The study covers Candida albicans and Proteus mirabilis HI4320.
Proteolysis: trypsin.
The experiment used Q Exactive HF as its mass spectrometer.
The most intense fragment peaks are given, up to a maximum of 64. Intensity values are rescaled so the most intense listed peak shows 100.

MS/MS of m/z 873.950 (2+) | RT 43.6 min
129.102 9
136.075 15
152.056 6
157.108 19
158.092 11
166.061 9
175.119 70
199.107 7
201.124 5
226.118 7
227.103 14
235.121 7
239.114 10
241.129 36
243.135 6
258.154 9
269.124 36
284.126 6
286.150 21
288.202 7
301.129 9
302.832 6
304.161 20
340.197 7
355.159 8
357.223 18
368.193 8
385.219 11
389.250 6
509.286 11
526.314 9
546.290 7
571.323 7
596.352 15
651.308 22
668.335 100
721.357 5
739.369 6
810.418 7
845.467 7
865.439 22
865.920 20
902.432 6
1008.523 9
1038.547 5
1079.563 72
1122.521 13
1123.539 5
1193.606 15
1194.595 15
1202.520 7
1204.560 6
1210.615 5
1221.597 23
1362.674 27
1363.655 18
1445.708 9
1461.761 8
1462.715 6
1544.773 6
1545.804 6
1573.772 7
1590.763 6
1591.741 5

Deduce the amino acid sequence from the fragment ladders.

With a charge of 2+, the precursor at m/z 873.950 amounts to 1745.885 Da as a neutral molecule.

y ladder from the C-terminus, baseline water + proton = 19.018:
y1 175.119: +156.101 = R
y2 288.202: +113.083 = L/I
y3 389.250: +101.048 = T
y4 526.314: +137.064 = H
y(n) 845.467: +319.153 = possibly R + Y
y(n) 1008.523: +163.056 = Y
y(n) 1079.563: +71.040 = A
y(n) 1194.595: +115.032 = D
y(n) 1362.674: +168.079 = possibly A + P
y(n) 1461.761: +99.087 = V
Subtracting the last y ion from MH+: 285.13 = possibly E + R, or V + W

Reading from the N-terminal end, the b series starts at a proton (1.007):
b2 286.150: +285.143 = possibly E + R, or V + W
b3 385.219: +99.069 = V
b(n) 668.335: +283.116 = possibly P + W
b(n) 739.369: +71.034 = A
b(n) 902.432: +163.063 = Y
b(n) 1122.521: +220.089 = possibly G + Y
b(n) 1221.597: +99.076 = V

From these steps alone: [gap 285.143]V[gap 168.079]DAY[gap 220.089]VHTLR. I and L are not distinguished.

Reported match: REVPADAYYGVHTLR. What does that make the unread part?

RE accounts for the 285.143 gap (calc. 285.144).
PA accounts for the 168.079 gap (calc. 168.090).
YG accounts for the 220.089 gap (calc. 220.085).
The whole peptide comes to 1745.885 Da, against 1745.885 measured.

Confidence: confident
Peak identities:
136.075 Y immonium
157.108 y1-H2O
158.092 y1-NH3
175.119 y1
239.114 internal HT
258.154 a2
269.124 b2-NH3
284.126 internal PAD
286.150 b2
288.202 y2
355.159 internal PADA
357.223 a3
368.193 b3-NH3
385.219 b3
389.250 y3
509.286 y4-NH3
526.314 y4
651.308 b6-NH3
668.335 b6
721.357 b7-H2O
739.369 b7
845.467 y7
865.439 precursor-NH3(2+)
902.432 b8
1008.523 y8
1079.563 y9
1122.521 b10
1194.595 y10
1204.560 b11-NH3
1221.597 b11
1362.674 y12
1461.761 y13
1573.772 y14-NH3